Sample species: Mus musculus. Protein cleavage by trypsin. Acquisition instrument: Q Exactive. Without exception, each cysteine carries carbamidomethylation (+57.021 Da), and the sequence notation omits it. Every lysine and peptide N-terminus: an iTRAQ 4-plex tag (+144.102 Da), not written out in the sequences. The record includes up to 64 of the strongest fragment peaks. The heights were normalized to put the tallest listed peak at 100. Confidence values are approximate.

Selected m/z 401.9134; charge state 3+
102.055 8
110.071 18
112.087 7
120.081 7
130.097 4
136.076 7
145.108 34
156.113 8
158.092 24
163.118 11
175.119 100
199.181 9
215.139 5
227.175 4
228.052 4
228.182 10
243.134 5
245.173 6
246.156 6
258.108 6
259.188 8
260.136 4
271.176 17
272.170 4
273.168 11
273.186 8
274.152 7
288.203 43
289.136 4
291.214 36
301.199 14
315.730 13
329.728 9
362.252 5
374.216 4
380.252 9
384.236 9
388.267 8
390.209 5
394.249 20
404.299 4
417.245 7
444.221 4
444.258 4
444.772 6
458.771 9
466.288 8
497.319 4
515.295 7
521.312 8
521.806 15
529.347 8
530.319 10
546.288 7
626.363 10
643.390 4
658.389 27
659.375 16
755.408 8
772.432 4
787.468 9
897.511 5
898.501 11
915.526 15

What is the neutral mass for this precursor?
The value is 1202.718 Da, the product of (m/z − 1.00728) and 3.

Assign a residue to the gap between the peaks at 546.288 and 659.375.
Delta = 113.087; match: leucine or isoleucine (L/I) (residue mass 113.084).

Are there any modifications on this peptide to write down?
The answer is no.

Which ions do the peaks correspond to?
102.055 is E immonium, 112.087 is R-NH3 immonium, 145.108 is intact tag, 158.092 is y1-NH3, 175.119 is y1, 245.173 is a1, 271.176 is y2-NH3, 273.168 is b1, 273.186 is b2++, 288.203 is y2, 329.728 is b3++, 394.249 is b4++, 417.245 is y3, 458.771 is b5++, 466.288 is y6++, 546.288 is y4, 659.375 is y5

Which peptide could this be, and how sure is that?
QKLEELR
Estimated confidence: 0.95
Competing matches: n/a